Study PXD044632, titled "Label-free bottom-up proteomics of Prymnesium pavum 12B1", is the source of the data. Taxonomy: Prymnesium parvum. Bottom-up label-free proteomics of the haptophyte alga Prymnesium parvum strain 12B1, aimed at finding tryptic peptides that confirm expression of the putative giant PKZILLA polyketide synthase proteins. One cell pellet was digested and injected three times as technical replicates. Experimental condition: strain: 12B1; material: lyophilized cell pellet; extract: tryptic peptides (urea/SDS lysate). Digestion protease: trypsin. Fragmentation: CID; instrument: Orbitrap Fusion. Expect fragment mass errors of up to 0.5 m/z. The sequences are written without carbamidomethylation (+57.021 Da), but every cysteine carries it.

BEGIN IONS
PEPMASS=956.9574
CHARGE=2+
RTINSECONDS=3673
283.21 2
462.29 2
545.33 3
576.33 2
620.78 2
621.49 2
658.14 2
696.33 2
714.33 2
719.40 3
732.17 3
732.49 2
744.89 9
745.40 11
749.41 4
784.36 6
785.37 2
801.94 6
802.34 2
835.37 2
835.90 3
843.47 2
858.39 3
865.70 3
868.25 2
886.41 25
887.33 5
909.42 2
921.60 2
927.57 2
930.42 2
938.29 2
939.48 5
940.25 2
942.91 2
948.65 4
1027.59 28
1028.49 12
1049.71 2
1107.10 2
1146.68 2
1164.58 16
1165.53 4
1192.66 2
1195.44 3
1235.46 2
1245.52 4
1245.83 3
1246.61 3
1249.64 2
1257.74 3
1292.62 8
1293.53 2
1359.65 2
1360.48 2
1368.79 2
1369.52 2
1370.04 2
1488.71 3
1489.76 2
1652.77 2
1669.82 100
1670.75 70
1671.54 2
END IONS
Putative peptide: YFNPVGAHPSGQIGEDPK (prob. 0.99)
PTMs: none
Formula: C86H125N23O27
Precursor mass error: -5.9 ppm
Matched intensity: 75%
Cleavages seen: 9 of 17
From protein: UDP-glucose 4-epimerase (AB1Y20_008199, A0AB34IWI2)
Neutral mass: 1911.900 Da
Peak labels:
| m/z | ion |
|---|---|
| 283.21 | a2 |
| 545.33 | y5 |
| 732.49 | b7-17 |
| 744.89 | y15(2+) |
| 749.41 | b7 |
| 801.94 | y16(2+) |
| 843.47 | y8 |
| 858.39 | a8 |
| 886.41 | b8 |
| 887.33 | b8+i |
| 930.42 | y9 |
| 1027.59 | y10 |
| 1028.49 | y10+i |
| 1164.58 | y11 |
| 1165.53 | y11+i |
| 1292.62 | y13 |
| 1293.53 | y13+i |
| 1368.79 | b13 |
| 1488.71 | y15 |
| 1489.76 | y15+i |
| 1652.77 | b16-17 |
| 1669.82 | b16 |
| 1670.75 | b16+i |